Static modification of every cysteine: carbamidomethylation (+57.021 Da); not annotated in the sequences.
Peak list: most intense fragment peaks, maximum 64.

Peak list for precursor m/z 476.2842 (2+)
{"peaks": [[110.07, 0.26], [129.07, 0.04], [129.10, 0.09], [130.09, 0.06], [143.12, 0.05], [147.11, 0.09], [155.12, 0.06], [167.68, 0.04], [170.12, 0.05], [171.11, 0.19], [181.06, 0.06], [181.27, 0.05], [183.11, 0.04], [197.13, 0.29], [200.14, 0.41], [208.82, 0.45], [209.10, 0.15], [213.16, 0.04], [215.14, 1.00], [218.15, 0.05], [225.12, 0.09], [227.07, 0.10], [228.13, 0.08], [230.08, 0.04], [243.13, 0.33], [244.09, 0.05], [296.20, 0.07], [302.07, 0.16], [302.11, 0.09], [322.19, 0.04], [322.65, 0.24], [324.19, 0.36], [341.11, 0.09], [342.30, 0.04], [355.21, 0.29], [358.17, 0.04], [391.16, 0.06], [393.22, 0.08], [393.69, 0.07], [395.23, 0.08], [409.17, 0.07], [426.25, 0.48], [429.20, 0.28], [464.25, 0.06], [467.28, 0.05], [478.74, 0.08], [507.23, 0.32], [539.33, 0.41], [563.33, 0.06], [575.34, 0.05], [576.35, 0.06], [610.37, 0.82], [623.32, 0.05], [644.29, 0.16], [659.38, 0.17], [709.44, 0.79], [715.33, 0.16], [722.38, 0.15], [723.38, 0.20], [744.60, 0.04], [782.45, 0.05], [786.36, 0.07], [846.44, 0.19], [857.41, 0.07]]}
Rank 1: EIVALAHAK
Assignment confidence: very high
PTMs: none
Chemical formula: C43H74N12O12
Fragment ions: 110.07 imm. H, 129.10 y1-H2O, 130.09 y1-NH3, 143.12 internal-VA-CO, 147.11 y1, 171.11 internal-VA, 200.14 y2-H2O, 209.10 internal-AH, 213.16 internal-IV, 215.14 a2, 218.15 y2, 225.12 b2-H2O, 243.13 b2, 322.19 internal-LAH, 324.19 b3-H2O, 355.21 y3, 393.22 internal-ALAH, 395.23 b4-H2O, 426.25 y4, 467.28 precursor-H2O²⁺, 539.33 y5, 610.37 y6, 709.44 y7

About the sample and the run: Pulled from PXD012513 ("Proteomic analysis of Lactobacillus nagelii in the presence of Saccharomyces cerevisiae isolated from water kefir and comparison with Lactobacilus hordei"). Sample conditions: organism: Liquorilactobacillus hordei; strain: TMW 1.1822; material: whole culture cells; treatment: none (single culture); time: 10 hour; medium: water kefir medium. Proteolysis: trypsin. Spectra were recorded on Q Exactive HF using HCD fragmentation.